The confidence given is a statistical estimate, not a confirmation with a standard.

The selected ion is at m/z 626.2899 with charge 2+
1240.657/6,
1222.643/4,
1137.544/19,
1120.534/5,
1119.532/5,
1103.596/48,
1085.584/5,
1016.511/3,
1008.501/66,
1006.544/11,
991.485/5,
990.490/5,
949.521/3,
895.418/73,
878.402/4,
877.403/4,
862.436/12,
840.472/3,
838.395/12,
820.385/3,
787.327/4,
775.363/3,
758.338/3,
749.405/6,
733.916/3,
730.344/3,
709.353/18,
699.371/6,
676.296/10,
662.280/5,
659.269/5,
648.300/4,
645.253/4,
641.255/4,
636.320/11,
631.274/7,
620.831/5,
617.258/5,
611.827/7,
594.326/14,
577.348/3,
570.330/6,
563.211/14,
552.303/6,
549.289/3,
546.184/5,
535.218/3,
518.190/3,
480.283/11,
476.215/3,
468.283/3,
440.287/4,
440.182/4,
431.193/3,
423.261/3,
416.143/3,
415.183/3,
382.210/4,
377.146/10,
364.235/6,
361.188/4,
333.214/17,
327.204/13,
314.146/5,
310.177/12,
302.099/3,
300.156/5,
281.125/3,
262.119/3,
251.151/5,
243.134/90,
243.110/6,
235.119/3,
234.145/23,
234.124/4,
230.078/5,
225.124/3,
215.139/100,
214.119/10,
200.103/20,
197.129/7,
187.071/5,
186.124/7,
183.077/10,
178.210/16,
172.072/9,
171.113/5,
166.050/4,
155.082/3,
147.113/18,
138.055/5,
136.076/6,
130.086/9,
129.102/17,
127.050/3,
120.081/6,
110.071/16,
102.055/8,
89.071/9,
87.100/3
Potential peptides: no reliable match

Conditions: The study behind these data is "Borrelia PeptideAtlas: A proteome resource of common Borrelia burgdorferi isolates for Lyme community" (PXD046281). The sample was obtained from Borreliella burgdorferi.